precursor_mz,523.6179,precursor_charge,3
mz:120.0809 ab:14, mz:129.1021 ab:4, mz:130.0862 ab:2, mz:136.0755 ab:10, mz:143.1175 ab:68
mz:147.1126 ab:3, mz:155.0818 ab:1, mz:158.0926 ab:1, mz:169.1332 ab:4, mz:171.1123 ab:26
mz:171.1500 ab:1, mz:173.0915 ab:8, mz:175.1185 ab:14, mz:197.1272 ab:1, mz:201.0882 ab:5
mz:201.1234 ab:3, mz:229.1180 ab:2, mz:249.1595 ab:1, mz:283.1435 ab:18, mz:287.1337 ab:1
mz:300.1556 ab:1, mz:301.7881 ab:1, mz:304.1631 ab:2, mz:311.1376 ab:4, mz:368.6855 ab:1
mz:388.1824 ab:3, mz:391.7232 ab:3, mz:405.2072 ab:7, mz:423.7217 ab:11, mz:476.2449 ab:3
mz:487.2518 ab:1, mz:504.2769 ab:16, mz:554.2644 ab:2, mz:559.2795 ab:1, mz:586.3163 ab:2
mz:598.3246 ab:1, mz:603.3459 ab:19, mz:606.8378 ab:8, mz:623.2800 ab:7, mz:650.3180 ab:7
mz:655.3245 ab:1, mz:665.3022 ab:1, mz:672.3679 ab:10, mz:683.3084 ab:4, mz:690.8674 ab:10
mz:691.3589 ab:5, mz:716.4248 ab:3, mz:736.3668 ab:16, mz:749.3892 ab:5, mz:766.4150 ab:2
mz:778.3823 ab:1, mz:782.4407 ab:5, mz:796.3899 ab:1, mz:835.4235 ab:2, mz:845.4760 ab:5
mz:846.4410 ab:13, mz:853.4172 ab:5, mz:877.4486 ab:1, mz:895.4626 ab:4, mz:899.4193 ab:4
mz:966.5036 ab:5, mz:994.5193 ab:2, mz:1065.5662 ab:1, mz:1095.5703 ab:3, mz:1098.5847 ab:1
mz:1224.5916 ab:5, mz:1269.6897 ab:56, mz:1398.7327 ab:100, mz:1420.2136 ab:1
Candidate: AVEGPNREIVVTER
Probability correct: 99%
Other candidates: none
Modifications: none; Elemental formula: C66H113N21O23; Precursor error: +0.0 ppm; Matched intensity: 65%; Bond coverage: 10 of 13; Neutral mass: 1567.832 Da
Peaks accounted for: y12 = 1398.73 | a2 = 143.12 | y11 = 1269.69 | b2 = 171.11 | y5 = 603.35 | y4 = 504.28 | y1 = 175.12 | y12-H2O(2+) = 690.87 | y10(2+) = 606.84 | y3 = 405.21 | y7 = 845.48 | b8 = 853.42 | b9 = 966.50 | y12-NH3(2+) = 691.36 | y3-NH3 = 388.18 | y6 = 716.42 | internal VT = 201.12 | y2 = 304.16 | y5-NH3 = 586.32 | internal VE = 229.12 | y9-NH3 = 1098.58 | b3 = 300.16 | internal GP = 155.08 | y1-NH3 = 158.09 | y10-NH3(2+) = 598.32 | y2-NH3 = 287.13 | b10 = 1065.57 | y4-NH3 = 487.25

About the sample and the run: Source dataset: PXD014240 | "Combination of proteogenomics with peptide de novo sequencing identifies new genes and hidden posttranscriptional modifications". This sample is of Sordaria macrospora origin. Mycelium ground in liquid nitrogen, buffer extraction, ethanol precipitation, trypsin or GluC digestion; fractionated peptides on Ultimate 3000 nanoLC with Q Exactive HF, or unfractionated on Orbitrap Fusion Lumos for label-free quantification and PRM; PEAKS searches. Sample conditions: strain: R19027 (wild type); genotype: wild type; genome: PRJNA391581; material: mycelium; time: 7 days; medium: BMM liquid medium; method: trypsin digestion, pH 8. Cleaved with trypsin.